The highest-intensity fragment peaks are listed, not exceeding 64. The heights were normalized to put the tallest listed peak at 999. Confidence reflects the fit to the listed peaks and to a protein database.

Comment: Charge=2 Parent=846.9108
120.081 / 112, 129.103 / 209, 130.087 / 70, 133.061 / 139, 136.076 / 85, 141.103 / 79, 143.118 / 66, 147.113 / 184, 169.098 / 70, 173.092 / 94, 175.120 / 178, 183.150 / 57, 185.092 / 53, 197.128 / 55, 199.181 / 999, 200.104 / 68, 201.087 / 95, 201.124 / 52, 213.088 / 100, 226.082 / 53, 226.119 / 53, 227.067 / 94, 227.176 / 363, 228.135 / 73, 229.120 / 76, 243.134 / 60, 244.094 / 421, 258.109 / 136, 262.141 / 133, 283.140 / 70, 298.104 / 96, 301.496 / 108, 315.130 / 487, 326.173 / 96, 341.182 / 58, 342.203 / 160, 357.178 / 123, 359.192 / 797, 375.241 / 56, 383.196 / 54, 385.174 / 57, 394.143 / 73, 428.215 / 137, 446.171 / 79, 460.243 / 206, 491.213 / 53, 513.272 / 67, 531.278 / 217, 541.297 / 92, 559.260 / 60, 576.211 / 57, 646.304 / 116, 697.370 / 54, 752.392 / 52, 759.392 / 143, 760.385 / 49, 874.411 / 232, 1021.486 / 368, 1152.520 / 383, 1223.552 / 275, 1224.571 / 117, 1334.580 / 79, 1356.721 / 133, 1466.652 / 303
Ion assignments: {"y1": 147.113, "y2": 262.141, "y3": 359.192, "y4": 460.243, "y5": 531.278, "y6": 646.304, "y7": 759.392, "y8": 874.411, "y9": 1021.486, "y10": 1152.520, "y11": 1223.552, "y13": 1466.652, "b2": 227.176, "b3": 342.203, "b5": 541.297, "y1-H2O": 129.103, "y1-NH3": 130.087, "y3-H2O": 341.182, "y5-H2O": 513.272, "y12-NH3": 1334.580, "a2": 199.181, "int(AT)": 173.092, "int(PD-CO)": 185.092, "int(QA)": 200.104, "int(ID-CO)": 201.124, "int(PD)": 213.088, "int(ID)": 229.120, "int(DQ)": 244.094, "int(DQA)": 315.130, "int(IDQ)": 357.178, "int(DATP)": 385.174, "int(MFD)": 394.143, "int(IDQA)": 428.215, "int(DQAM)": 446.171, "int(FDLD)": 491.213, "Imm-F": 120.081}
Candidate: LIDQAMFDLDATPDK
ID confidence: almost certain, 99%
Competing matches: none
PTMs: none
Molecular formula: C74H117N17O26S
Precursor error: -0.3 ppm
Backbone bonds with an ion: 13 of 14
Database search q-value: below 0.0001
From protein: Enolase (eno, A0ABY6I711)
Order not fixed by the main ion series: none

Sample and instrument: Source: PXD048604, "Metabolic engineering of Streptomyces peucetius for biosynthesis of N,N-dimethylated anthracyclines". The sample was sourced from Streptomyces peucetius subsp. caesius. Proteolytic enzyme: trypsin. For these measurements the instrument was Q Exactive HF and fragmentation was done by HCD.